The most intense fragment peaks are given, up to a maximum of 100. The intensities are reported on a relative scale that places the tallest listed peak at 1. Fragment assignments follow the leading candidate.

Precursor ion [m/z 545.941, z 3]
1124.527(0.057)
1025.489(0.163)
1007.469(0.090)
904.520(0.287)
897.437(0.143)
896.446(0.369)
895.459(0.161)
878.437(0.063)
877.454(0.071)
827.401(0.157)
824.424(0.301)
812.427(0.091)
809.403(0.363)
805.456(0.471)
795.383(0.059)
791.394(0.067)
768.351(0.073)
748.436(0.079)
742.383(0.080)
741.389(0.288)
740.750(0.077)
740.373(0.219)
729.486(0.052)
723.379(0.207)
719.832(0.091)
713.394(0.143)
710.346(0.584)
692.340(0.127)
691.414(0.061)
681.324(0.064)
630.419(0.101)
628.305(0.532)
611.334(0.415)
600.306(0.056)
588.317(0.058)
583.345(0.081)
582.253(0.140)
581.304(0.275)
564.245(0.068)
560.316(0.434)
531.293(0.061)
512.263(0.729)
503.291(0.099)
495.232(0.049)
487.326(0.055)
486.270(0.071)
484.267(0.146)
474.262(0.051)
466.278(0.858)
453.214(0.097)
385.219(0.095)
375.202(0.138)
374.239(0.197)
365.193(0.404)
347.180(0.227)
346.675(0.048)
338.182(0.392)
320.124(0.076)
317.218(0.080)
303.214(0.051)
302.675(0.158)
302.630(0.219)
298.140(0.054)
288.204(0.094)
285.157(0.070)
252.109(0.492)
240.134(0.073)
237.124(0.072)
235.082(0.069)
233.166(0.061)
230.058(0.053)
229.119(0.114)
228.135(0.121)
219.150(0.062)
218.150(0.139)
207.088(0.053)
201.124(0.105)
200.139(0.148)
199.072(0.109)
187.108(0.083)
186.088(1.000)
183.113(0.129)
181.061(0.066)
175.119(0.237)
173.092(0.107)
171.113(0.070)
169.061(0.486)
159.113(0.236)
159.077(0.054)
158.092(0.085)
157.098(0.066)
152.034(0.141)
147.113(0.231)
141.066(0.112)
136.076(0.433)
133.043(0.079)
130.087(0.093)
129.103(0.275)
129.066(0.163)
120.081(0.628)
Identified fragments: 120.081 immonium F, 129.103 y1-H2O, 130.087 y1-NH3, 136.076 immonium Y, 147.113 y1, 235.082 b2-NH3, 252.109 b2, 303.214 y2, 346.675 y5-H2O++, 347.180 b3-H2O, 365.193 b3, 375.202 NLF internal, 466.278 y3, 484.267 a4, 495.232 b4-NH3, 512.263 b4, 564.245 EDYR internal, 581.304 y4, 611.334 b5, 692.340 y5-H2O, 710.346 y5, 740.373 b6, 827.401 b7, 878.437 y7-H2O, 896.446 y7, 1007.469 y8-H2O, 1025.489 y8
Peptide candidates: {"HNLFVESVEDYRK": "99%"}
Mods: none
Chemical formula: C73H110N20O23
Share of listed intensity explained: 41%
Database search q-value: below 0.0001
Species: Echinococcus multilocularis
Observed mass: 1634.801 Da
Order not fixed by the main ion series: H1-N2
Likely co-fragmented peptide: GQVGGGFLGVAK/2 at m/z 545.31, with 186.088 b2, 218.150 y2, 285.157 b3, 317.218 y3, 374.239 y4, 487.326 y5, 691.414 y7, 748.436 y8, 805.456 y9, 904.520 y10

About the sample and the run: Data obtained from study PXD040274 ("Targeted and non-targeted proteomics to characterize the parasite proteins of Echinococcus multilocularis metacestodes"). Source species: Echinococcus multilocularis. Recorded for this sample: material: metacestode vesicle tissue; method: nanoLC C18, Q Exactive, data-dependent label-free. The digestion used trypsin. Fragment ions were generated by HCD.